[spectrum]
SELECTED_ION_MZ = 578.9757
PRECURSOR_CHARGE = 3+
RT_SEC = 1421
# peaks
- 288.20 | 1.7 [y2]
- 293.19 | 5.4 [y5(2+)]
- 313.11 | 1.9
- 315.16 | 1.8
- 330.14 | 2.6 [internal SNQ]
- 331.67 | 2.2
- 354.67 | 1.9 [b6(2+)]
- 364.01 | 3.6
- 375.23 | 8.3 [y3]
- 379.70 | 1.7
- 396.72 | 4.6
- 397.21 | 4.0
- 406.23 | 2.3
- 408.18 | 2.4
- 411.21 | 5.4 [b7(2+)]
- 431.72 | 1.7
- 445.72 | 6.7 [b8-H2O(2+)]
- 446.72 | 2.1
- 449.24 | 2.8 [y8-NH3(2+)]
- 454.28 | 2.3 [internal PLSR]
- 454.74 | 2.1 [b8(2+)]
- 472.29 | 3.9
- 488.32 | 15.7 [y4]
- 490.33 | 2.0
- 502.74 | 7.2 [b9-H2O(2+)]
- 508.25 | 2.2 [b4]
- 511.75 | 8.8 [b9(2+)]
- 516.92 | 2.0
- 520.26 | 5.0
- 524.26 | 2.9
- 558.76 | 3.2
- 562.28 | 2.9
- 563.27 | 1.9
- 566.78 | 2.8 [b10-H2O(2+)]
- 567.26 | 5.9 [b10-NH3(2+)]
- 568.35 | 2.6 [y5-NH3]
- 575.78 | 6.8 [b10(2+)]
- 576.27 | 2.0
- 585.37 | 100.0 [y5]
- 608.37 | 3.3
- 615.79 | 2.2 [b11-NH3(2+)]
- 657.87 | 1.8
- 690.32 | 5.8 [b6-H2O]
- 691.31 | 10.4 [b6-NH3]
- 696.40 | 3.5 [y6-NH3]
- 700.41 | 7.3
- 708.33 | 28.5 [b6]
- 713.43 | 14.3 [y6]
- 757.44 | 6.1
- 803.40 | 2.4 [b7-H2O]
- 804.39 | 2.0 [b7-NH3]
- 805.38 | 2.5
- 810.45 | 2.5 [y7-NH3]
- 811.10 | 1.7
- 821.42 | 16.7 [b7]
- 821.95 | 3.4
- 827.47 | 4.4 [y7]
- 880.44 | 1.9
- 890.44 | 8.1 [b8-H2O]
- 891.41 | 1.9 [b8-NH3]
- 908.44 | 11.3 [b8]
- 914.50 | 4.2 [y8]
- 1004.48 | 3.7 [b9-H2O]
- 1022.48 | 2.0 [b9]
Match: QIHEAEISNQPLSRL
How sure: near certain
Formula: C74H123N23O25; Taxon: Mus musculus; Order not shown by the fragments: Q1-E4, A5-E6, R14-L15

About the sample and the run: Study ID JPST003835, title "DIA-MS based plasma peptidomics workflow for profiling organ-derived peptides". The origin of the sample is Mus musculus. Conditions of this sample: material: pancreas; extract: endogenous peptide extract. The experiment did not involve protease digestion of the sample. The spectra were recorded on timsTOF HT.